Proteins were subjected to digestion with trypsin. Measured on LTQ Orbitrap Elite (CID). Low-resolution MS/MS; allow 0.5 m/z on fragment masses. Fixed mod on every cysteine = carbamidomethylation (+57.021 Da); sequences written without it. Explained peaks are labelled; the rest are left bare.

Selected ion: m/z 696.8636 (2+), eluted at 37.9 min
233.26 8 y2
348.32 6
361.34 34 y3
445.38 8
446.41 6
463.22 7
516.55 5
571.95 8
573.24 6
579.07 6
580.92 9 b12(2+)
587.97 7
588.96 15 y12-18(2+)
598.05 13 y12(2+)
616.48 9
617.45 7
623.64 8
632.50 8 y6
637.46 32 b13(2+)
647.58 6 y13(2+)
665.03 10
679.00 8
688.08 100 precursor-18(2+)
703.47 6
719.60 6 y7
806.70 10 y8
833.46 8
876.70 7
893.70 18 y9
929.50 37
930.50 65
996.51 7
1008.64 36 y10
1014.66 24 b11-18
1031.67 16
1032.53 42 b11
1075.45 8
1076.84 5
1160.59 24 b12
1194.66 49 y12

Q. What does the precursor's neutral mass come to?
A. (m/z − 1.00728) × 2 = 1391.713 Da.

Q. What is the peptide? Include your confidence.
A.
- VVSVDSSSDGVKLT: almost certain

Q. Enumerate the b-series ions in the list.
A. b11, b12 and b13.

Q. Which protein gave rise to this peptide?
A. Dihydrolipoyl dehydrogenase 1, mitochondrial (LPD1, Q9M5K3), residues 278 to 291; it is shared, with other genes numbering 1.